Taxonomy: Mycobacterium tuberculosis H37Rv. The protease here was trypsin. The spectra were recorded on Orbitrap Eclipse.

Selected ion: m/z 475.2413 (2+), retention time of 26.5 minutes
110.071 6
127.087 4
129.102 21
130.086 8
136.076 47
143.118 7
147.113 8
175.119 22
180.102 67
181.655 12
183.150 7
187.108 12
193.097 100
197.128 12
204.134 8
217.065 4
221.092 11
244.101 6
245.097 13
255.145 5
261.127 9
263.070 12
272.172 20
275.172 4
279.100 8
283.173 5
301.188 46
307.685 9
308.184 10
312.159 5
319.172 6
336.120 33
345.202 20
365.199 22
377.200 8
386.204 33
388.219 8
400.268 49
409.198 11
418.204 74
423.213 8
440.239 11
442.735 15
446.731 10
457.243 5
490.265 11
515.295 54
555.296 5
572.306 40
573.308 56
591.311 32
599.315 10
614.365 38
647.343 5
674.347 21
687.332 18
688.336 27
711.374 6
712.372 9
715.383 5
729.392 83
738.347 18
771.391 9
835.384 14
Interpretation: GYDVDKPR (prob. 99%)
Chemical formula: C41H64N12O14 | Calculated mass: 948.4665 Da | Explained intensity: 40% | Bond coverage: 7 of 7 | Protein: Glutamine--fructose-6-phosphate aminotransferase [isomerizing] (glmS, P9WN49) | Precursor neutral mass: 948.468 Da | Residues whose order the peaks leave open: none
Peak assignments:
175.119 → y1
272.172 → y2
400.268 → y3
515.295 → y4
614.365 → y5
307.685 → y5²⁺
729.392 → y6
365.199 → y6²⁺
446.731 → y7²⁺
221.092 → b2
336.120 → b3
255.145 → y2-NH3
711.374 → y6-H2O
193.097 → a2
279.100 → internal-YD
136.076 → imm. Y
Further peaks fit a co-eluting peptide: LM(+15.99)DPSSPGK (2+), giving y1 147.113, y2 204.134, b2 261.127, y3 301.188, y4 388.219, y6 572.306, y7 687.332